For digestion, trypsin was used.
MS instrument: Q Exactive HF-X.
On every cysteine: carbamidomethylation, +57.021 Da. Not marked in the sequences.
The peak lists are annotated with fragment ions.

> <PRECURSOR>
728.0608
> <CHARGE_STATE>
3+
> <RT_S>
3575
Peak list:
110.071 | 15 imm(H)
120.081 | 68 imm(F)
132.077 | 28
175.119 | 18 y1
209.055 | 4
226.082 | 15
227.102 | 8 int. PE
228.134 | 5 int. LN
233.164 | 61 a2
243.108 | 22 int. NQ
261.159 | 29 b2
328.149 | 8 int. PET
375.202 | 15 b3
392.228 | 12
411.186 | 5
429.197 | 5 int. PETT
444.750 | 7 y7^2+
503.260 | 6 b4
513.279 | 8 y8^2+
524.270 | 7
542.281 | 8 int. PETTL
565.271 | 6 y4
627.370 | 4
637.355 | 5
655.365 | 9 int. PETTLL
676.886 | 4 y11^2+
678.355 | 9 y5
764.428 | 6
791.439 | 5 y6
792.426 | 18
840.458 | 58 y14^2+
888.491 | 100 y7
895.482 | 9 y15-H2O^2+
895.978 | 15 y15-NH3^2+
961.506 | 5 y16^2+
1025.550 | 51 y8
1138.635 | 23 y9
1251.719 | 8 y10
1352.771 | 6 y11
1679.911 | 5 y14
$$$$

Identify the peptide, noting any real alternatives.
FLNQPETTLLHPIIQFDR, 0.99

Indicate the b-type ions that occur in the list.
b2, b3 and b4.

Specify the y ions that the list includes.
y1, y4, y5, y6, y7, y8, y9, y10, y11, y14 and y16.